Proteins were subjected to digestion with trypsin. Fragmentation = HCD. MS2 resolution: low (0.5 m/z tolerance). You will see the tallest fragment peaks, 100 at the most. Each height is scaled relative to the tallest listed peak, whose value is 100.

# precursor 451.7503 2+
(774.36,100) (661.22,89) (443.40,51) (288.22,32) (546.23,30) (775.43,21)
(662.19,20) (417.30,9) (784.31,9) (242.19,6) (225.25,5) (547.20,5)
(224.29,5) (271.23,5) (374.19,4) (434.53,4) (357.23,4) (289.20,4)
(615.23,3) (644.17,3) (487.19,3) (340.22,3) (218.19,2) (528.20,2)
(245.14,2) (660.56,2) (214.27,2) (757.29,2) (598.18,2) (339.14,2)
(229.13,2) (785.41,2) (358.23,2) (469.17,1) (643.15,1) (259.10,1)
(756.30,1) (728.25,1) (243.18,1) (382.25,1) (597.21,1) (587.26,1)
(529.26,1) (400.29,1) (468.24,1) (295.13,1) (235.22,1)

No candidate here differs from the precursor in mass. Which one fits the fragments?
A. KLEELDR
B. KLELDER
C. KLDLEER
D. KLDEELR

Best fit: D

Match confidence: confident
Annotated peaks:
774.36 y6
661.22 y5
288.22 y2
546.23 y4
775.43 y6 M+1
662.19 y5 M+1
417.30 y3
242.19 b2
225.25 b2-NH3
547.20 y4 M+1
224.29 b2-H2O
271.23 y2-NH3
357.23 b3
615.23 b5
340.22 b3-NH3
528.20 y4-H2O
214.27 a2
757.29 y6-NH3